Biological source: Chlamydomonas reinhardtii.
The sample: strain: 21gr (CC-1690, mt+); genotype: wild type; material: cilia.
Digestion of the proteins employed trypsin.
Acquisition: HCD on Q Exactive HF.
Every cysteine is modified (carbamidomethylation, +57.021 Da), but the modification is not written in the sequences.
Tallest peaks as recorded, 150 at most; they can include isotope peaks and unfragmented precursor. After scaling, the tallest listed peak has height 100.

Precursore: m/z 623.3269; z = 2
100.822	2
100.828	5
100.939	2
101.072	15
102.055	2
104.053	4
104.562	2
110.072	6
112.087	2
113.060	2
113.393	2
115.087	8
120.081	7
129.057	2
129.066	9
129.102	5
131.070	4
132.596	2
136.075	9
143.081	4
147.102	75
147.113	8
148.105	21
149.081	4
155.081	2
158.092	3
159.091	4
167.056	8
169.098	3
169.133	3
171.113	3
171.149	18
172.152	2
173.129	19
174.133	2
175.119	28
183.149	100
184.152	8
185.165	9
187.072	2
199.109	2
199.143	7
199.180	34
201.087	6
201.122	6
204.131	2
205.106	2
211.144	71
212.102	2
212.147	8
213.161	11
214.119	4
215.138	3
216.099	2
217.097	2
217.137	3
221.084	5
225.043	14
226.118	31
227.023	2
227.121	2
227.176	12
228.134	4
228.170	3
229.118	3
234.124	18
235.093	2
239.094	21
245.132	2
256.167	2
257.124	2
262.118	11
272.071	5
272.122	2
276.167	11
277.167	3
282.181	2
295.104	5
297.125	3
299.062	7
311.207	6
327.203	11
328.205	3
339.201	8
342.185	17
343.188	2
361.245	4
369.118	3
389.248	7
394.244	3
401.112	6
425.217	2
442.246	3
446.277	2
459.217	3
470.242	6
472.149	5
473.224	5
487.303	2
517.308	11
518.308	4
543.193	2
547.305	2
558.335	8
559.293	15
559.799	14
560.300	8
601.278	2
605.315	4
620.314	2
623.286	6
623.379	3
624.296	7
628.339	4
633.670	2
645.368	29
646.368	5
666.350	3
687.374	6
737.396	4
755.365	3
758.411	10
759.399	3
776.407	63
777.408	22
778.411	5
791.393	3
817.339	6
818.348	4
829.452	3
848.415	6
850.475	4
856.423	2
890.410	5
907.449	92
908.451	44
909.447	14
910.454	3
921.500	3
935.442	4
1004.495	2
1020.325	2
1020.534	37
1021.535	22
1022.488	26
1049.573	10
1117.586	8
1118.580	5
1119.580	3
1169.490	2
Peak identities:
  175.119 y1 +R
  276.167 y2 +T
  389.248 y3 +L
  517.308 y4 +Q
  645.368 y5 +Q
  776.407 y6 +M
  907.449 y7 +M
  1020.534 y8 +L
  1117.586 y9 +P
  559.293 y9^2
  129.066 b2 +GA
  226.118 b3 +P
  339.201 b4 +L
  470.242 b5 +M
  601.278 b6 +M
  158.092 y1-NH3
  628.339 y5-NH3
  890.410 y7-NH3
  101.072 a2
  311.207 a4
  442.246 a5
  282.181 internal APL
  342.185 internal PLM
  473.224 internal PLMM
  104.053 imm(M)
  112.087 imm(R-NH3)
  227.121 b3 13C
  343.188 internal PLM 13C
  518.308 y4 13C
  559.799 y9^2 13C
  560.300 y9^2 13C2
  646.368 y5 13C
  777.408 y6 13C
  778.411 y6 13C2
  908.451 y7 13C
  909.447 y7 13C2
  910.454 y7 13C3
  1021.535 y8 13C
  1118.580 y9 13C
  1119.580 y9 13C2
Proposed sequence: GAPLMMQQLTR
Confidence: 99%
Elemental formula: C52H92N16O15S2; Mass error: +1.8 ppm; Share of listed intensity explained: 41%; Bond coverage: 9 of 10; Protein: Uncharacterized protein (CHLRE_02g091900v5, A0A2K3E1D8); Residues: 672-682; Precursor neutral mass: 1244.639 Da; Residues whose order the peaks leave open: G1-A2